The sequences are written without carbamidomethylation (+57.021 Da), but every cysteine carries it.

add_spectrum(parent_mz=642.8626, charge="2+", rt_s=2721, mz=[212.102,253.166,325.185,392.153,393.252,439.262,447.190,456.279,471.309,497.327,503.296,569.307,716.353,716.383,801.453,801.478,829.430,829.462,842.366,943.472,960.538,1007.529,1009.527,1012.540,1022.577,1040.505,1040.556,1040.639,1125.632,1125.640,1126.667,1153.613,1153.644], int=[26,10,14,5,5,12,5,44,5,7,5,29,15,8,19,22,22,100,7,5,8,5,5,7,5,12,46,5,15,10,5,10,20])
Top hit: IRPSDFIPNII
Confidence: 0.99
Could also be: none
Mods: none; Calculated monoisotopic mass: 1283.7238 Da; Species: Mus musculus; Observed mass: 1283.711 Da
Fragment ions:
456.28: y4
569.31: b5
716.38: b6 +F
829.46: b7 +I
1040.56: b9 +PN
1153.64: b10 +I
439.26: y4-17
253.17: b2-17
1125.64: a10
212.10: int PN
447.19: int PSDF

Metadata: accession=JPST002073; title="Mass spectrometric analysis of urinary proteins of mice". Source species: Mus musculus. Conditions of this sample: material: urine. Cleaved with trypsin. Source instrument: TripleTOF 5600.